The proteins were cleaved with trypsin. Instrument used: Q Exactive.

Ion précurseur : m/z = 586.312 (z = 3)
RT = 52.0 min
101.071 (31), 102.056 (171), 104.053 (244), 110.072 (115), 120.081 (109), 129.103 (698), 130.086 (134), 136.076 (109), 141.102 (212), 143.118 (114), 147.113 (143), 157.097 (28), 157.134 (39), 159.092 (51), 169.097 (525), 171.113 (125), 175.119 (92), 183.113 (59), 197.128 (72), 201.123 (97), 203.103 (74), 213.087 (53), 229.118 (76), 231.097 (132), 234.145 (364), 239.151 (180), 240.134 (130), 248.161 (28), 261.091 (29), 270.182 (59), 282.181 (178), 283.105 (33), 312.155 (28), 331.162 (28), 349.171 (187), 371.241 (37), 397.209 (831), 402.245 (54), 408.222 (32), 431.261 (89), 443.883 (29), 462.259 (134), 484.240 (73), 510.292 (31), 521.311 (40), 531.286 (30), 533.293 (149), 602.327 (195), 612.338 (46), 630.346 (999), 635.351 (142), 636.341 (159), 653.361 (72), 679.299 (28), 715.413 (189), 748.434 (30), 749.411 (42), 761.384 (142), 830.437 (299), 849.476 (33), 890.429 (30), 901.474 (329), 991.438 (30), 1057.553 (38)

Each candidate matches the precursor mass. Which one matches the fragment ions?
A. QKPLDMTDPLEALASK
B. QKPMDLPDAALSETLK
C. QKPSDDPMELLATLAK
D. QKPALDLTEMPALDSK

D (QKPALDLTEMPALDSK). Matched ions (b and y): 2 for A, 1 for B, 1 for C and 9 for D.

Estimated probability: 99%
Labelled peaks: 147.113 y(1) | 234.145 y(2) | 349.171 y(3) | 462.259 y(4) | 533.293 y(5) | 630.346 y(6) | 761.384 y(7) | 890.429 y(8) | 653.361 b(6) | 129.103 y(1)-H2O | 130.086 y(1)-NH3 | 331.162 y(3)-H2O | 612.338 y(6)-H2O | 239.151 b(2)-H2O | 240.134 b(2)-NH3 | 169.097 b(3)-NH3^2 | 408.222 b(4)-NH3 | 521.311 b(5)-NH3 | 635.351 b(6)-H2O | 748.434 b(7)-H2O | 749.411 b(7)-NH3 | 849.476 b(8)-H2O | 101.071 a(1) | 201.123 int. LD-CO | 203.103 int. TE-CO | 213.087 int. TE-H2O | 229.118 int. LD | 231.097 int. TE | 261.091 int. EM | 282.181 int. PAL | 397.209 int. PALD | 484.240 int. PALDS | 510.292 int. PALDL | 102.056 imm E | 104.053 imm M
Likely co-fragmented peptide: LGVADIAEQVR (2+), giving 171.113 b(2) | 175.119 y(1) | 270.182 b(3) | 402.245 y(3) | 531.286 y(4) | 602.327 y(5) | 715.413 y(6) | 830.437 y(7) | 901.474 y(8)